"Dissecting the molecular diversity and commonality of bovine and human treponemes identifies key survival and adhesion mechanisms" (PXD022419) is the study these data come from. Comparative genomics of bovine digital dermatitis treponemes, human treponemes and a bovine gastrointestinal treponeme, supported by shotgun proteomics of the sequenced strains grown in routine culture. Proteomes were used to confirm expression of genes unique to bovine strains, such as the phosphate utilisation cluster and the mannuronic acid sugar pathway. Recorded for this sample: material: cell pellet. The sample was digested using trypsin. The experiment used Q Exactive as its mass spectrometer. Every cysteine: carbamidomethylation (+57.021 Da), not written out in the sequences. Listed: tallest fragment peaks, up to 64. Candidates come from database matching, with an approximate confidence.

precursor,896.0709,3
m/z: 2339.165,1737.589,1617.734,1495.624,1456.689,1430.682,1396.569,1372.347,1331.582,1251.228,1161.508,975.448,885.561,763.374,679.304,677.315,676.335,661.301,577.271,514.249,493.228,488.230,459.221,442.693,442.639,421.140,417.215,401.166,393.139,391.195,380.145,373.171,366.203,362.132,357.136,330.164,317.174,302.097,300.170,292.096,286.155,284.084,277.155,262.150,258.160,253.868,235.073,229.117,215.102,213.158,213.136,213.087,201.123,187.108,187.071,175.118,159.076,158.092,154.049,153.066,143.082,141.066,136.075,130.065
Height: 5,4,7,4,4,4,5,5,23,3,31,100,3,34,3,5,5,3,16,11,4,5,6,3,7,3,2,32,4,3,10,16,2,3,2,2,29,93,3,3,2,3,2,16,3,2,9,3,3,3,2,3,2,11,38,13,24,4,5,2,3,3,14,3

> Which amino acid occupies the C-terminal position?
R, that is, arginine.

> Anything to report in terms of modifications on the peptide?
Yes. Modification(s): oxidation on M13.

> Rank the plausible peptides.
DADVLYTDIWVSM[Oxidation]GEPDSVWESR [99%]

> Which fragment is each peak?
  975.448 y(8)
  302.097 b(3)
  187.071 b(2)
  763.374 y(6)
  401.166 b(4)
  1161.508 y(10)
  159.076 a(2)
  1331.582 y(12)-CH4SO
  577.271 y(4)
  373.171 a(4)
  262.150 y(2)
  136.075 immonium Y
  175.118 y(1)
  187.108 internal VS
  514.249 b(5)
  380.145 internal YTD
  235.073 internal SM[Oxidation]
  488.230 y(8)++
  676.335 y(5)
  677.315 b(6)
  158.092 y(1)-NH3
  493.228 internal LYTD
  421.140 internal SM[Oxidation]GE
  391.195 y(3)
  229.117 internal DI
  284.084 b(3)-H2O
  213.087 internal PD
  362.132 internal YTD-H2O
  213.158 internal VL
  215.102 internal DV
  258.160 internal WV-CO
  292.096 internal SM[Oxidation]G
  300.170 internal IW
  201.123 internal DI-CO
  330.164 y(5)-NH3++
  286.155 internal WV
  277.155 internal LY

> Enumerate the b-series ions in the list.
b2, b3, b4, b5 and b6.

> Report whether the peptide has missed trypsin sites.
The peptide contains none.

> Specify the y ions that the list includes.
y1, y2, y3, y4, y5, y6, y8 and y10.